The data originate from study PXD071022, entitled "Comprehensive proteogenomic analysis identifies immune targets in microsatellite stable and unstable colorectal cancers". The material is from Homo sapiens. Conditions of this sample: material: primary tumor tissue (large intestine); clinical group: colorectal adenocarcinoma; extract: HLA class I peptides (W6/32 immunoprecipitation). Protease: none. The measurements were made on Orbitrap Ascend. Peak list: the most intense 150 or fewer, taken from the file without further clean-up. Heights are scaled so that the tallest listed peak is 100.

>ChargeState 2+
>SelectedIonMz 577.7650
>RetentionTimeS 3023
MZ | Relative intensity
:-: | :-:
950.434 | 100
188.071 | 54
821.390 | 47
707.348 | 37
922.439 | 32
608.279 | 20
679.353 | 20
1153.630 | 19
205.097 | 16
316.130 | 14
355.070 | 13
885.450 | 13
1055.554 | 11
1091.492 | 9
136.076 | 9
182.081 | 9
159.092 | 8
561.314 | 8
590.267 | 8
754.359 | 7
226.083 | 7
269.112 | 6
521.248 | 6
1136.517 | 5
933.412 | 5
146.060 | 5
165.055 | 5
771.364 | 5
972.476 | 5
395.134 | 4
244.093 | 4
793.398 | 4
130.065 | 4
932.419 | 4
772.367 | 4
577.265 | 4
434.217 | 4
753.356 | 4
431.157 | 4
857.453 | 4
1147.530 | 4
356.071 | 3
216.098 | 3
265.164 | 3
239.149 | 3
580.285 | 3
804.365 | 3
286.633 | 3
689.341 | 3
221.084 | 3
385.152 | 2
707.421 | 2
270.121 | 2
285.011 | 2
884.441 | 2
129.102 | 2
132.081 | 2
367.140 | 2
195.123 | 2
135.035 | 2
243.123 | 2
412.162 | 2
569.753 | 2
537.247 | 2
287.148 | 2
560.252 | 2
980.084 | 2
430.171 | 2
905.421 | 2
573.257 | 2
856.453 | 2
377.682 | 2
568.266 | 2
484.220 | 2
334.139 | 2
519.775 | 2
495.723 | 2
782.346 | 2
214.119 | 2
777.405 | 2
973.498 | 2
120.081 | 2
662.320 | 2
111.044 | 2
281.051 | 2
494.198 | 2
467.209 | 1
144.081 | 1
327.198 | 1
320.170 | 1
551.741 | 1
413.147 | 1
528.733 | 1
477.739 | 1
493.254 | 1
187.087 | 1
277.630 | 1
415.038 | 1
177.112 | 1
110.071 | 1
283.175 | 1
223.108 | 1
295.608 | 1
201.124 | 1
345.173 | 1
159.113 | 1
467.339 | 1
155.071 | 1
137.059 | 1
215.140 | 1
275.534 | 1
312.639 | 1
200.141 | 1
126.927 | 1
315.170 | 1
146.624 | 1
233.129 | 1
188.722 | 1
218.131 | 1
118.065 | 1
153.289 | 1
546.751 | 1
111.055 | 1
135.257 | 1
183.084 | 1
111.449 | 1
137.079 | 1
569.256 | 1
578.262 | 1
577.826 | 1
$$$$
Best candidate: RYNSSVNEW
Estimated confidence: 0.99
Modified residues: none
Elemental formula: C50H71N15O17
Mass error: +0.2 ppm
Cleavages seen: 7 of 8
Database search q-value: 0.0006
Protein match: Kelch-like protein 21 (KLHL21, Q9UJP4)
Species: Homo sapiens
Measured neutral mass: 1153.515 Da
Order not shown by the fragments: R1-Y2
Fragment matches: 205.097: y1; 334.139: y2; 320.170: b2; 434.217: b3; 521.248: b4; 608.279: b5; 707.348: b6; 821.390: b7; 950.434: b8; 187.087: y1-H2O; 316.130: y2-H2O; 430.171: y3-H2O; 431.157: y3-NH3; 590.267: b5-H2O; 689.341: b6-H2O; 345.173: b6-H2O++; 804.365: b7-NH3; 932.419: b8-H2O; 933.412: b8-NH3; 467.209: b8-NH3++; 493.254: a4; 580.285: a5; 679.353: a6; 793.398: a7; 922.439: a8; 569.256: precursor-NH3++; 214.119: internal VN; 216.098: internal NE-CO; 226.083: internal NE-H2O; 244.093: internal NE; 136.076: Y immonium; 159.092: W immonium; 137.079: Y immonium M+1